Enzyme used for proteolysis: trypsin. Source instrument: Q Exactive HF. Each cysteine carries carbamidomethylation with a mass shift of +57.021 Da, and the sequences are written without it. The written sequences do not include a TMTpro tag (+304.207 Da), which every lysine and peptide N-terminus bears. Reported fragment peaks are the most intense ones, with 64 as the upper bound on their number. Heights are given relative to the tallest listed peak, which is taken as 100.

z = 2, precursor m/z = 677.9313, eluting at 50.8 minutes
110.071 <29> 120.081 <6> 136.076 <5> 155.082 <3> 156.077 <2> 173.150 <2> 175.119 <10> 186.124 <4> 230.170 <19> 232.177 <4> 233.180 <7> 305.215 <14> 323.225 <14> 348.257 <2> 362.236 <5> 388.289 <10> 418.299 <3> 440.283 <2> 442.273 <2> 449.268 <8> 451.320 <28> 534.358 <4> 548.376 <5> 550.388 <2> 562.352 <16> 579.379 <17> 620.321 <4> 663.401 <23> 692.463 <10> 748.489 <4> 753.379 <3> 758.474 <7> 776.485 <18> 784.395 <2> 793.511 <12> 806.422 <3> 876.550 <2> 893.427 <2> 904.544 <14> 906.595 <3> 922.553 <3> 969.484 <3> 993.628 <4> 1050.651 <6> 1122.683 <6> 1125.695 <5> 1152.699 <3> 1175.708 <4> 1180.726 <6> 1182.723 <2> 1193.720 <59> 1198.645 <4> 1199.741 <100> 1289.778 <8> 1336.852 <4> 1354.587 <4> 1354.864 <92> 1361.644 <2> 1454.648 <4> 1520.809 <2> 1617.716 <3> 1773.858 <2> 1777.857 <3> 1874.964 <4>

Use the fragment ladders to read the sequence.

With m/z 677.9313 and charge 2+, the precursor has a neutral mass of 1353.848 Da.

Start at 19.018 (water plus a proton) and follow the y series from the C-terminus:
y1 451.320: +432.302 = K(+304.21)
y2 579.379: +128.059 = Q
y3 692.463: +113.084 = L/I
y4 793.511: +101.048 = T
y5 906.595: +113.084 = L/I
y6 993.628: +87.033 = S
MH+ exceeds the last y ion by 361.23, corresponding to G with the terminal +304.21

b series, N-terminal end first, starting from the mass of a proton (1.007):
b1 362.236: +361.229 = G with the terminal +304.21
b2 449.268: +87.032 = S
b3 562.352: +113.084 = L/I
b4 663.401: +101.049 = T
b5 776.485: +113.084 = L/I
b6 904.544: +128.059 = Q
From the final b ion to the whole peptide (MH+ minus water): 432.30 = K(+304.21)

The matching peptide is GSLTIQK; 1353.848 Da is its calculated mass. The ladders do not distinguish L from I.

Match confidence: 0.99
Assignments: 305.215: tag ion; 362.236: b1; 449.268: b2; 451.320: y1; 534.358: a3; 562.352: b3; 579.379: y2; 663.401: b4; 692.463: y3; 748.489: a5; 758.474: b5-18; 776.485: b5; 793.511: y4; 876.550: a6; 904.544: b6; 906.595: y5; 993.628: y6; 1354.864: precursor